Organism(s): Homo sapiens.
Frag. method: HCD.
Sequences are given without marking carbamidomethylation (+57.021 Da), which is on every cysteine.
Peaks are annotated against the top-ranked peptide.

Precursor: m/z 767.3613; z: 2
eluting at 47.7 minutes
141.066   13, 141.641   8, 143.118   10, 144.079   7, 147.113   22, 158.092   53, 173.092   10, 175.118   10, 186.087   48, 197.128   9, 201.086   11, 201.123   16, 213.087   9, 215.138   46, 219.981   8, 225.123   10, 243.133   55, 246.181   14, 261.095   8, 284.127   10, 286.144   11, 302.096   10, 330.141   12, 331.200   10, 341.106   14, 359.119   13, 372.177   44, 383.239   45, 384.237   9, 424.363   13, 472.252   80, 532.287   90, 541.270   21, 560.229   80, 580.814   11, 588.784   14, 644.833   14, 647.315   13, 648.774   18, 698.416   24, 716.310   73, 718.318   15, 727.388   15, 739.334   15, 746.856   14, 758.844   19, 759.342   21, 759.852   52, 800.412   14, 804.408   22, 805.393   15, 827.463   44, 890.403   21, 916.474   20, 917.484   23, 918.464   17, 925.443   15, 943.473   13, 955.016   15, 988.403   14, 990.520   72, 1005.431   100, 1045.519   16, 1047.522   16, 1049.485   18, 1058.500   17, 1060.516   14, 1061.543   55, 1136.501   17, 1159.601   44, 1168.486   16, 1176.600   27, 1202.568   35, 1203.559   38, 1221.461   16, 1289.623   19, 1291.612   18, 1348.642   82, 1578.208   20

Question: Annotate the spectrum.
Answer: y1 = 147.113, a2 = 158.092, b2 = 186.087, y2 = 246.181, internal-DDA = 302.096, b4-NH3 = 341.106, internal-AGDD = 359.119, y3 = 383.239, y6 = 698.416, precursor-NH3^2+ = 758.844, precursor-NH3^2+ M+1 = 759.342, y7 = 827.463, y8 = 990.520, y9 = 1061.543, y10 = 1176.600, y11 = 1291.612, y12 = 1348.642

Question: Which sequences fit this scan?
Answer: NAGDDAYETTLHVK
Assignment confidence: 99%
Other possibilities: nothing close

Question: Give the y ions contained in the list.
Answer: y1, y2, y3, y6, y7, y8, y9, y10, y11 and y12.

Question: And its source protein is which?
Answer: Integrin alpha-4 (ITGA4, P13612), residues 665 to 678.

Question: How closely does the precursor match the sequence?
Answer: Compared with the calculated m/z (767.3626), the error amounts to -1.7 ppm.

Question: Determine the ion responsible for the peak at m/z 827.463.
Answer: m/z 827.463 is assigned as y7, that is, the last 7 residues (ETTLHVK), charge 1+.